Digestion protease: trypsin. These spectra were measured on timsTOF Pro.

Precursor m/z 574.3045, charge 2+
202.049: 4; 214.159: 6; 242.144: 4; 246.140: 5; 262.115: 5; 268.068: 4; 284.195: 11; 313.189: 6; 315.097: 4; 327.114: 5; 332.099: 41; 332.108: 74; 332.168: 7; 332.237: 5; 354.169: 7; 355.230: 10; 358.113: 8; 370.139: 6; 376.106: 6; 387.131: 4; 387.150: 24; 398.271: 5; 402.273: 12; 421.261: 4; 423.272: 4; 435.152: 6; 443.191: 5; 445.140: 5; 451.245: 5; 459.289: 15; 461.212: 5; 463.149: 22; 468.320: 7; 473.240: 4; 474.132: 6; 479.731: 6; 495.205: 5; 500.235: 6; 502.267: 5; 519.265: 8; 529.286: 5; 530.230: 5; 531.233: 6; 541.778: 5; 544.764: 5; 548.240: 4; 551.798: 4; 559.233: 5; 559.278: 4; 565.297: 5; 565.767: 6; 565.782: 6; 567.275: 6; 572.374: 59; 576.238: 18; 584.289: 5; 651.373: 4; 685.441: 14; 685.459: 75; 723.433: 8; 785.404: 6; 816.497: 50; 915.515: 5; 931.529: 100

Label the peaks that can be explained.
{"284.20": "internal ILG", "313.19": "internal GALA", "332.11": "b3", "402.27": "y4", "435.15": "a4", "445.14": "b4-H2O", "459.29": "y5", "463.15": "b4", "473.24": "internal DMIL", "548.24": "a5", "565.30": "parent-H2O^2+", "565.78": "parent-NH3^2+", "572.37": "y6", "576.24": "b5", "685.46": "y7", "816.50": "y8", "931.53": "y9"}

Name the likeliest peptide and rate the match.
SEDMILGALAK [almost certain]

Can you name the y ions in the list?
y4, y5, y6, y7, y8 and y9.

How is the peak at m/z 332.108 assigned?
Assignment for m/z 332.108: b3, i.e. the first 3 residues (SED), charge 1+.